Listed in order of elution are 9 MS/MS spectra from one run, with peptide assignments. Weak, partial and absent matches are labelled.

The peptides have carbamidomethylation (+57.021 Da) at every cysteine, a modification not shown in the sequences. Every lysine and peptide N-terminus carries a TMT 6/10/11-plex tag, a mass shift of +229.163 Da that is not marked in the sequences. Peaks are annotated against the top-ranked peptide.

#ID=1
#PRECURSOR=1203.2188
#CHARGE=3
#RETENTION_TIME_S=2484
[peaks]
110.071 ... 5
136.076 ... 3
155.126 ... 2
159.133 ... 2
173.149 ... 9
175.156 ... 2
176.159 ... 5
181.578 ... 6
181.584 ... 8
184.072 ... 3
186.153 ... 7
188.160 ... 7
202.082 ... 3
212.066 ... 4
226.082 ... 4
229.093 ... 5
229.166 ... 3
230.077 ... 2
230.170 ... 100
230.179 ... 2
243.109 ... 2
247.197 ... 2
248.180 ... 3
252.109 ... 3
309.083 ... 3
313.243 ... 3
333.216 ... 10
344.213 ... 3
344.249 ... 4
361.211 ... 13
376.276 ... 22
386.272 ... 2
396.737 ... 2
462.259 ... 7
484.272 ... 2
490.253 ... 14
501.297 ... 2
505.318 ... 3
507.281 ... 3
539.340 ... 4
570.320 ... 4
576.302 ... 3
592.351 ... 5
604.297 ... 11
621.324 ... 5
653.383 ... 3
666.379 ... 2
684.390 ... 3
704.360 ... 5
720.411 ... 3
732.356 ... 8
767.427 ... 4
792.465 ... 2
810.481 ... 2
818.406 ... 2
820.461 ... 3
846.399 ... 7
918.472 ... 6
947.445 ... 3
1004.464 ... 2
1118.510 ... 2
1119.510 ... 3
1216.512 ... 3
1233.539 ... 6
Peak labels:
intact tag: 230.17
a1: 333.22
b1: 361.21
y1: 376.28
a2: 462.26
b2: 490.25
y2: 505.32
a3: 576.30
y3: 592.35
b3: 604.30
a4: 704.36
y4: 720.41
b4: 732.36
a5: 818.41
b5: 846.40
y6-H3PO4: 918.47
b6: 947.45
b7: 1004.46
b8: 1118.51
b8 iso1: 1119.51
b9-NH3: 1216.51
b9: 1233.54
Putative IDs:
- MENQNTGNDVNSGNSENAEKS[Phospho]EQSEK, probability 80%
- MENQNTGNDVNSGNS[Phospho]ENAEKSEQSEK, probability 10%
- MENQNTGNDVNS[Phospho]GNSENAEKSEQSEK, probability 5%
Same sequence; the site is what is uncertain.

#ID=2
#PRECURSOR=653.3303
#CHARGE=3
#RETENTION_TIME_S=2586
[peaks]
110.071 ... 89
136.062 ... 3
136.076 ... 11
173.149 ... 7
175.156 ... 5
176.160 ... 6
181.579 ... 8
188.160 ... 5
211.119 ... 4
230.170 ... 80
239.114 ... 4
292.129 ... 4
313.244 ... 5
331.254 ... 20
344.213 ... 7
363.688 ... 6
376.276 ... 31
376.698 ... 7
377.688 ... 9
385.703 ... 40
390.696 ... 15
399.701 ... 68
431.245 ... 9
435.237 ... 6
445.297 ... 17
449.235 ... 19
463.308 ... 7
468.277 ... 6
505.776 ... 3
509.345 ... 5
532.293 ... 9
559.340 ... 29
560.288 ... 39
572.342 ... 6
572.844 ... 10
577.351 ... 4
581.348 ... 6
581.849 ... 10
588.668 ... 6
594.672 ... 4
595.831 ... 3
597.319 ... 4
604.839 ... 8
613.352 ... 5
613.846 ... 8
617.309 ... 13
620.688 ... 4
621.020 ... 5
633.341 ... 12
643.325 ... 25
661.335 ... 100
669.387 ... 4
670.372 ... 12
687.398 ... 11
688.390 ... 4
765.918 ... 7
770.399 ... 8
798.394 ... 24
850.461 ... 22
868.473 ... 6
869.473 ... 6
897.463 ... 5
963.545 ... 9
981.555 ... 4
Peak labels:
Imm-H: 110.07
Imm-Y: 136.08
internal TH-CO: 211.12
intact tag: 230.17
internal TH: 239.11
internal YQ: 292.13
b1: 344.21
y1: 376.28
b5-H2O++: 390.70
b5++: 399.70
b2: 431.25
y2-H3PO4: 445.30
b6++: 449.24
b7++: 505.78
a3: 532.29
y3-H3PO4: 559.34
b3: 560.29
a4: 633.34
b4-H2O: 643.33
b4: 661.34
y4-H3PO4: 687.40
a5: 770.40
b5: 798.39
y5-H3PO4: 850.46
a6: 869.47
b6: 897.46
y6-H3PO4: 963.55
Putative IDs:
- NSETHVIYQNS[Phospho]K, probability 98%
Modified residues: phosphorylation on S11 | Elemental formula: C76[13C]8H135N20[15N]2O29P | Calculated mass: 1956.9712 Da

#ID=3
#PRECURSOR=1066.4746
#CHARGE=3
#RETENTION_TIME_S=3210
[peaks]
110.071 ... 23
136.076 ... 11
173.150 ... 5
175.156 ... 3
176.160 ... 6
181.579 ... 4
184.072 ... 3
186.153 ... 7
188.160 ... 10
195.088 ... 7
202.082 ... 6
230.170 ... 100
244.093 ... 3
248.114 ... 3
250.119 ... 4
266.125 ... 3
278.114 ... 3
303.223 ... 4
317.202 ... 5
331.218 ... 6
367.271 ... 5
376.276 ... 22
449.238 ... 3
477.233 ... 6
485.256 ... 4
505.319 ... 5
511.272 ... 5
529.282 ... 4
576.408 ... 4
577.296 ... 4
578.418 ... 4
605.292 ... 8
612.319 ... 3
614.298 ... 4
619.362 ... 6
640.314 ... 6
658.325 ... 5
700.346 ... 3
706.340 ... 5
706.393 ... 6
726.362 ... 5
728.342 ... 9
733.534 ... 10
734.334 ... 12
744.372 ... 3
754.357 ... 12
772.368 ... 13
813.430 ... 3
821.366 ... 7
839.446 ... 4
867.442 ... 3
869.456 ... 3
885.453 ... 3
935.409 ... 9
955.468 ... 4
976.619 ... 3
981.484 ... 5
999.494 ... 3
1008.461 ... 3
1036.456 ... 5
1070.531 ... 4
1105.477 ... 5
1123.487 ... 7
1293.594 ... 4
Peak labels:
Imm-H: 110.07
Imm-Y: 136.08
intact tag: 230.17
internal GAH: 266.13
b1: 317.20
y1: 376.28
a2: 449.24
b2: 477.23
y2: 505.32
a3: 577.30
b3: 605.29
y3: 619.36
a4: 706.34
y4: 706.39
b4: 734.33
b5: 821.37
y5: 869.46
b6: 935.41
a7: 1008.46
b7: 1036.46
y7: 1070.53
b8-H2O: 1105.48
b8: 1123.49
b10: 1293.59
Putative IDs:
- SCQESNTSIGAHGSDS[Phospho]SLSNYSNEK, probability 35%
- SCQESNTSIGAHGS[Phospho]DSSLSNYSNEK, probability 30%
- SCQESNTSIGAHGSDSS[Phospho]LSNYSNEK, probability 30%
Same sequence; the site is what is uncertain.

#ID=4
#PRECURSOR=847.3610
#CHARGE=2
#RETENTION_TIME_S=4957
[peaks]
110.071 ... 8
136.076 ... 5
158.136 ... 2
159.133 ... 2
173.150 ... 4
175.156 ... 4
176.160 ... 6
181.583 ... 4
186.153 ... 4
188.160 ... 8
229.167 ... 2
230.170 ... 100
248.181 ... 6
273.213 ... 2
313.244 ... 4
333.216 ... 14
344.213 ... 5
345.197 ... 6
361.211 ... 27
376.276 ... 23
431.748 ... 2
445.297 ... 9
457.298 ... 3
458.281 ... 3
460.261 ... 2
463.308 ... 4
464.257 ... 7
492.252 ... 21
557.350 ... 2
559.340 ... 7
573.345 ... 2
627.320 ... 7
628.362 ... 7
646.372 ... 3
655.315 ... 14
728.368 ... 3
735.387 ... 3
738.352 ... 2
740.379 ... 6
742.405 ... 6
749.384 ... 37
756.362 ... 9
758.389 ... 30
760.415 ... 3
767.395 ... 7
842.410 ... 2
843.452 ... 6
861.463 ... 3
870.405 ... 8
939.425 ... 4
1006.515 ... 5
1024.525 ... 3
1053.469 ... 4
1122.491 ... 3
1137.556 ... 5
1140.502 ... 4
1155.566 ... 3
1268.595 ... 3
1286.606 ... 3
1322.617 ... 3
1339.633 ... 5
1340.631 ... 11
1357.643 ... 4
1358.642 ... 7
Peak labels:
Imm-Y: 136.08
intact tag: 230.17
a1: 333.22
b1: 361.21
y1: 376.28
y2-H3PO4: 445.30
a2: 464.26
b2: 492.25
y3-H3PO4: 559.34
a3: 627.32
b3: 655.32
a4: 728.37
b4-H2O: 738.35
b4: 756.36
a5: 842.41
b5: 870.41
b6-H3PO4: 939.43
b7-H3PO4: 1053.47
Putative IDs:
- MMYTNS[Phospho]NS[Phospho]K, probability 55%
- MMYT[Phospho]NSNS[Phospho]K, probability 40%
Same sequence; the site is what is uncertain.

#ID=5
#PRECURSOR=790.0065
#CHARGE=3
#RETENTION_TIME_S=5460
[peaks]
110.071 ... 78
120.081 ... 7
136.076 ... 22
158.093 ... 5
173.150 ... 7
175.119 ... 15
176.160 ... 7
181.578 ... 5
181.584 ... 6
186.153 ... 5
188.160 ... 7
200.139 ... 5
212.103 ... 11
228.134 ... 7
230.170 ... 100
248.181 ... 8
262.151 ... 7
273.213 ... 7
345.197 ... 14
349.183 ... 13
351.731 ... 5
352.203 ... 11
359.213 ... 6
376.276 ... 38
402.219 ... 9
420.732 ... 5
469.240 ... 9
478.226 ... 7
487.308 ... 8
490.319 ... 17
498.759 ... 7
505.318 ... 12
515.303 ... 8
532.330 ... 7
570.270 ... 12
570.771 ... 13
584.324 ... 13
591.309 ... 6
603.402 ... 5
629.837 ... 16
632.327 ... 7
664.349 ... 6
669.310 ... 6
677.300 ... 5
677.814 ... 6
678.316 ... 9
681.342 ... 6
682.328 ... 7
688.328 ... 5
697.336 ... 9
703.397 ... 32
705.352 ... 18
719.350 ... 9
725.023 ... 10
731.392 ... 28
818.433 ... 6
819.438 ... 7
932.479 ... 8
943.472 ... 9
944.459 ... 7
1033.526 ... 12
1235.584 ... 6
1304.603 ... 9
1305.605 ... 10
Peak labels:
Imm-H: 110.07
Imm-F: 120.08
y1-NH3: 158.09
y1: 175.12
intact tag: 230.17
y2: 262.15
b1: 345.20
y3: 349.18
b2: 402.22
y4: 478.23
a3: 487.31
b3: 515.30
b4-H3PO4: 584.32
y5: 591.31
y6-NH3: 688.33
y6: 705.35
b5-H3PO4: 731.39
y7: 818.43
y8: 932.48
y9: 1033.53
y11: 1235.58
y12-H3PO4: 1304.60
y12-H3PO4 iso1: 1305.61
Putative IDs:
- DGLS[Phospho]FHS[Phospho]SDTNINIESSR, probability 90%
- DGLS[Phospho]FHSS[Phospho]DTNINIESSR, probability 5%
Same sequence; the site is what is uncertain.
Modified residues: phosphorylation on S4 and phosphorylation on S7 | Elemental formula: C89[13C]4H149N26[15N]O41P2 | Calculated mass: 2366.9984 Da

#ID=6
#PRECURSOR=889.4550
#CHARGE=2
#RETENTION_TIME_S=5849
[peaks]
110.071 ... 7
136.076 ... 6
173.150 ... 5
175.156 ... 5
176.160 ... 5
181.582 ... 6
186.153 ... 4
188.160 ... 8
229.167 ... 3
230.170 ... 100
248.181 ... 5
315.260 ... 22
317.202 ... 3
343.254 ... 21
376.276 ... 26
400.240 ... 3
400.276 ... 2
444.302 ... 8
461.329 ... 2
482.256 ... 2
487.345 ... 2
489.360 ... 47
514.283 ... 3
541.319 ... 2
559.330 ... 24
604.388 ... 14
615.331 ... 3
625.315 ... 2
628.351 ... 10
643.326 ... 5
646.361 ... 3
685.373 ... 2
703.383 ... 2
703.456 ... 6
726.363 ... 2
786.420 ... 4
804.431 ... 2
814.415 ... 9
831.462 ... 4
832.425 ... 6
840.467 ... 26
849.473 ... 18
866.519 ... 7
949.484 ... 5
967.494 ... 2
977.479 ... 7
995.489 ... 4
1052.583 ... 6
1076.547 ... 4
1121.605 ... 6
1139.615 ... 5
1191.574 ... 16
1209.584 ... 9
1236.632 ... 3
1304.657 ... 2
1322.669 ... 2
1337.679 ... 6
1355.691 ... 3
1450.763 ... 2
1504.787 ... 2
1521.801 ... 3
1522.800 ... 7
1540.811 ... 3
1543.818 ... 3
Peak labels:
Imm-Y: 136.08
intact tag: 230.17
a1: 315.26
b1: 343.25
y1: 376.28
b2: 444.30
y2: 489.36
b3-H2O: 541.32
b3: 559.33
y3: 604.39
b4-H3PO4: 628.35
b5-H3PO4: 685.37
y4: 703.46
b6-H3PO4: 814.42
precursor-H3PO4++: 840.47
y5: 866.52
b7-H3PO4: 977.48
y7: 1052.58
b8-H3PO4: 1076.55
y8-H3PO4: 1121.61
b9-H3PO4: 1191.57
y9-H3PO4: 1236.63
b10-H3PO4: 1304.66
y10-H3PO4: 1337.68
Putative IDs:
- ITDS[Phospho]GEYVDLK, probability 99%
Modified residues: phosphorylation on S4 | Elemental formula: C70[13C]8H127N14[15N]2O28P | Calculated mass: 1776.8952 Da

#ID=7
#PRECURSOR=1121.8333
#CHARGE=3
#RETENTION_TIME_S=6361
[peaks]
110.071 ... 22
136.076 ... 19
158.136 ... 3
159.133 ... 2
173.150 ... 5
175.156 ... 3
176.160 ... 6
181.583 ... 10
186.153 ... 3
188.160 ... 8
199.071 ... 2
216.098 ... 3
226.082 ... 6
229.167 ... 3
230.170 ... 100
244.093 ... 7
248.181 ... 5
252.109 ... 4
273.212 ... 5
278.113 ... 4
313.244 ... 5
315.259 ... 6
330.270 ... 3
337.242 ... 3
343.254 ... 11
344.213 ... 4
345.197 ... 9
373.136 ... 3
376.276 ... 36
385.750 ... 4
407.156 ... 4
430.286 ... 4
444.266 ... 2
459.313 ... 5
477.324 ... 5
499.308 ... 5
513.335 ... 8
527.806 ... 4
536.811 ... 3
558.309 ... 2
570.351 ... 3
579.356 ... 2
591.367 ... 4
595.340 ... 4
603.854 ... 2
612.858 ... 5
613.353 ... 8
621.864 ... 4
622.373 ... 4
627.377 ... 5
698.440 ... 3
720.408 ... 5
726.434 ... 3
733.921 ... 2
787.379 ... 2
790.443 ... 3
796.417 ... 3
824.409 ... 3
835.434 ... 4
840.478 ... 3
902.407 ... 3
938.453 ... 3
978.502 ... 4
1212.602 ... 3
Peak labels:
Imm-H: 110.07
Imm-Y: 136.08
intact tag: 230.17
a1: 315.26
b1: 343.25
internal NEE: 373.14
y1: 376.28
internal YNE: 407.16
b2: 430.29
b3-H3PO4: 499.31
y2: 513.34
b4-H3PO4: 613.35
y3: 627.38
b5-H3PO4: 726.43
y4: 790.44
a5: 796.42
b5: 824.41
b6-H3PO4: 840.48
b6: 938.45
y6: 978.50
b9-H3PO4: 1212.60
Putative IDs:
- ISS[Phospho]NINEENIYNEYYDDGMYNHK, probability 95%
Modified residues: phosphorylation on S3 | Elemental formula: C138[13C]8H214N33[15N]2O52PS | Calculated mass: 3362.4844 Da

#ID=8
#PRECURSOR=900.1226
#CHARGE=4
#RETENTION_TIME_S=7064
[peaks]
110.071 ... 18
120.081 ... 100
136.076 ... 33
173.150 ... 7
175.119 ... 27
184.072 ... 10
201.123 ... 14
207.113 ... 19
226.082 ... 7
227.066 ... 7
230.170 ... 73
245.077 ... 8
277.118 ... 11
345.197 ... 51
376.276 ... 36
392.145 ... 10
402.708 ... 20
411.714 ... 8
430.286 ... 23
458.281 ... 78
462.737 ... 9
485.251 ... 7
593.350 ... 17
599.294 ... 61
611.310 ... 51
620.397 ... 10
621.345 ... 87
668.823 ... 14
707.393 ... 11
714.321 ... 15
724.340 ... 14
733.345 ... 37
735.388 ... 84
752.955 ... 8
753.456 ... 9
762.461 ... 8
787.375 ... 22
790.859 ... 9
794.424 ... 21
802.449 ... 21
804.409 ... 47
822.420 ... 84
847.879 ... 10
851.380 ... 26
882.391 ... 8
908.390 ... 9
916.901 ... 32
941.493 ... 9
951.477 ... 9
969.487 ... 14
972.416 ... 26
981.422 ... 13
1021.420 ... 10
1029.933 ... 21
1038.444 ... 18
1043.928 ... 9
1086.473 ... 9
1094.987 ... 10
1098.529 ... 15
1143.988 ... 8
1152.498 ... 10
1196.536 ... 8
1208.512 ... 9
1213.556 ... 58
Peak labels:
Imm-H: 110.07
Imm-F: 120.08
Imm-Y: 136.08
y1: 175.12
internal ED-H2O: 227.07
intact tag: 230.17
internal ED: 245.08
internal FE: 277.12
b1: 345.20
internal FED: 392.15
a2: 430.29
b2: 458.28
y3: 485.25
a3: 593.35
y4: 599.29
y9++: 611.31
b3: 621.35
y10++: 668.82
a4: 707.39
y5: 714.32
y11-H2O++: 724.34
y11++: 733.35
b4: 735.39
y12++: 790.86
a5: 794.42
b5-H2O: 804.41
b5: 822.42
y13++: 847.88
y6: 851.38
y14-H3PO4++: 882.39
a6: 941.49
b6-H2O: 951.48
b6: 969.49
b7: 1098.53
b8-NH3: 1196.54
b8: 1213.56
Putative IDs:
- DLYNSFEDLNES[Phospho]S[Phospho]NDEDTLRHDNYFR, probability 99%
Modified residues: phosphorylation on S12 and phosphorylation on S13 | Elemental formula: C144[13C]4H216N39[15N]O61P2 | Calculated mass: 3596.4609 Da

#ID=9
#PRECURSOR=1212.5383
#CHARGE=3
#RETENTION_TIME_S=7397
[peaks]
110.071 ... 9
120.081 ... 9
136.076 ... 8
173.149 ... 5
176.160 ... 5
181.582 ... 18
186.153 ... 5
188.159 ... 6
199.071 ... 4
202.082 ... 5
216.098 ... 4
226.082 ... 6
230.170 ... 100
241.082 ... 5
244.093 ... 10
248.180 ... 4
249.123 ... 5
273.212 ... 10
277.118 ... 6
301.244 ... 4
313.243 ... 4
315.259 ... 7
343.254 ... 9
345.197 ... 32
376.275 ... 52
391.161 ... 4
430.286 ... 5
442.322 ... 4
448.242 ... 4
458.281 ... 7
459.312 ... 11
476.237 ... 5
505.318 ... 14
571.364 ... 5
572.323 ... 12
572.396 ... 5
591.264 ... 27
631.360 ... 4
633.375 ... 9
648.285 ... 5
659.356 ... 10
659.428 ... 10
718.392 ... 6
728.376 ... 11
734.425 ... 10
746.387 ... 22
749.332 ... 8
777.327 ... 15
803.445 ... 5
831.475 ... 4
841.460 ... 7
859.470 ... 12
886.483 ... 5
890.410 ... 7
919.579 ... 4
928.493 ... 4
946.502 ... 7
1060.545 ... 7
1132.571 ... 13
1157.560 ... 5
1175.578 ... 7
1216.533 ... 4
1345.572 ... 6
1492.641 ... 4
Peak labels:
Imm-F: 120.08
intact tag: 230.17
b1: 345.20
y1: 376.28
internal NEF: 391.16
a2: 430.29
b2: 458.28
y2: 505.32
b3: 572.32
a4: 631.36
y3: 633.38
b4: 659.36
a5: 718.39
b5-H2O: 728.38
y4: 734.43
b5: 746.39
y5-H3PO4: 803.45
a6: 831.48
b6-H2O: 841.46
b6: 859.47
b7-H2O: 928.49
b7: 946.50
b8: 1060.55
b9-NH3: 1157.56
Putative IDs:
- DINSSISNNSEEINEFEIDS[Phospho]STS[Phospho]TQEK, probability 30%
- DINSSISNNSEEINEFEIDSS[Phospho]TS[Phospho]TQEK, probability 20%
- DINSSISNNS[Phospho]EEINEFEIDSSTS[Phospho]TQEK, probability 15%
- DINSSISNNSEEINEFEIDSST[Phospho]S[Phospho]TQEK, probability 15%
- something unlisted, probability 20%
Same sequence; the site is what is uncertain.

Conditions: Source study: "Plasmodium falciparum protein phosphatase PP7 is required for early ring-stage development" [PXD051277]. The material is from Plasmodium falciparum 3D7. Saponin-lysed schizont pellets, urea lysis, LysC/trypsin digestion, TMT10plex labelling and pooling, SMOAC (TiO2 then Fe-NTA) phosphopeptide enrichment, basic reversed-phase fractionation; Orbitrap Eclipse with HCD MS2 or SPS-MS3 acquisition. Conditions of this sample: strain: 3D7 DiCre PP7-HA:loxP; material: schizonts (saponin-lysed parasite pellet); medium: RPMI 1640 with Albumax II in human erythrocytes; extract: SMOAC phosphopeptide enrichment, basic reversed-phase fractionation; tmt channels: vehicle (DMSO) vs rapamycin-induced PP7 disruption, 5 each; fraction: fraction 4. Proteins were digested with trypsin. MS2 spectra: HCD, acquired on Orbitrap Eclipse.